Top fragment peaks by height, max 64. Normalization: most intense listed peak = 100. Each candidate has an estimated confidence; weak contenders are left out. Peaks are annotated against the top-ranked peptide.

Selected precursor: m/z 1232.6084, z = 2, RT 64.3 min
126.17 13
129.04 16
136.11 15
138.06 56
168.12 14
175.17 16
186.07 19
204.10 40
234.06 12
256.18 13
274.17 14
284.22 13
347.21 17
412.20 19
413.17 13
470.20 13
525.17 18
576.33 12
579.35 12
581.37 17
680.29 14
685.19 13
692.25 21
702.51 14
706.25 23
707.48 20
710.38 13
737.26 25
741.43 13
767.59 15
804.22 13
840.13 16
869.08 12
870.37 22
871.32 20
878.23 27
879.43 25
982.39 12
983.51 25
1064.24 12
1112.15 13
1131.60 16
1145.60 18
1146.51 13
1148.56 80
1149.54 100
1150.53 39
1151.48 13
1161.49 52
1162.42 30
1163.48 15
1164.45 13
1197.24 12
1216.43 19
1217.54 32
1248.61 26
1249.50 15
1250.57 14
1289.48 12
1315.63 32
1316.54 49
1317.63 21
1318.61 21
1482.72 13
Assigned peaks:
234.06	y2 +SK
579.35	y5 +MTL
680.29	y6 +T
737.26	y7 +G
1148.56	y10 +PWQ
1318.61	y12 +AV
870.37	b7
983.51	b8 +I
1217.54	b10 +YA
1316.54	b11 +V
129.04	y1-H2O
1131.60	y10-NH3
576.33	b5-H2O
347.21	y3 or b3
741.43	b6 or y13 2+
136.11	immonium Y
1317.63	b11 iso1
Leading candidate: KAFC[Carbamidomethyl]SFQ[Deamidated]IYAVPWQGTMTLSK [medium]; KAFC[Carbamidomethyl]SFQIYAVPWQ[Deamidated]GTMTLSK [very low]
These differ only in where the modification sits.
Protein: Cystatin-C (CST3, P01034); Residues: 120-140; Protein's organism: Homo sapiens; Neutral mass: 2463.202 Da

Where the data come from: Source organism: Homo sapiens. Sample conditions: material: cerebrospinal fluid. The peptides come from proteins digested with trypsin. The mass spectrometer used was Orbitrap Fusion Lumos, with HCD as the fragmentation method. MS2 resolution: low (0.5 m/z tolerance).